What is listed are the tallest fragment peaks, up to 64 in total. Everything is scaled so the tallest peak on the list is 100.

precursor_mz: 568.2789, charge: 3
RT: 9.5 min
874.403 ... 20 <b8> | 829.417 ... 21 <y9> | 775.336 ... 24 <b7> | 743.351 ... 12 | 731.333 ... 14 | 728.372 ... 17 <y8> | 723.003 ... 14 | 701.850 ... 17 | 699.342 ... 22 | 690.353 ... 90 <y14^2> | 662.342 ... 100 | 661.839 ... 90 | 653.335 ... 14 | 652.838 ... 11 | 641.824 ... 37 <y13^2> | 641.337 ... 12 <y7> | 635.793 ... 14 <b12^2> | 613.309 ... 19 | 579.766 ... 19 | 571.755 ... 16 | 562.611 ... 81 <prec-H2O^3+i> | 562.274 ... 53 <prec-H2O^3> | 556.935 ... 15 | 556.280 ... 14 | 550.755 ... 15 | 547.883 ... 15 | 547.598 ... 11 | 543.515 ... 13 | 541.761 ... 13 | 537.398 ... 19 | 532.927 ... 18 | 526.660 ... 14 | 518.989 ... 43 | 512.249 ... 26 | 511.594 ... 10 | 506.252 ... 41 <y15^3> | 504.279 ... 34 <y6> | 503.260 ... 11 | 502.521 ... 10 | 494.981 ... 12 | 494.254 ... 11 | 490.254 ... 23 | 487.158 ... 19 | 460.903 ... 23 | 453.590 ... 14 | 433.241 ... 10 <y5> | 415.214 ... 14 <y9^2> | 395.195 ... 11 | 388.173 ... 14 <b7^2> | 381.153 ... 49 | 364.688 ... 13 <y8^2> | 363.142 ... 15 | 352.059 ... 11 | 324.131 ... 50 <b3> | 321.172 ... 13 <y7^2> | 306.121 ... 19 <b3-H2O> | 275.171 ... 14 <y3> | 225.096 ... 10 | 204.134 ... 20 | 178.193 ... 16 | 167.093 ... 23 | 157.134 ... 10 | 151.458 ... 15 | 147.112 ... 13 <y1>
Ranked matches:
1. ADHPPAE[+57.0215]VTSHAASGAK (0.30)
2. ADH[+57.0215]PPAEVTSHAASGAK (0.20)
3. AD[+57.0215]HPPAEVTSHAASGAK (0.15)
4. anything else (0.35)

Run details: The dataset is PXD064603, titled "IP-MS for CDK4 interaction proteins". Species: Homo sapiens. Experimental condition: strain: HEK-293T; material: cells; genotype: Flag-CDK4 overexpression; treatment: anti-Flag immunoprecipitation; time: 48 h after transfection; extract: Flag M2-agarose pull-down, SDS-PAGE. Proteolysis was carried out with trypsin. Run on Orbitrap Fusion Lumos, fragmented with HCD.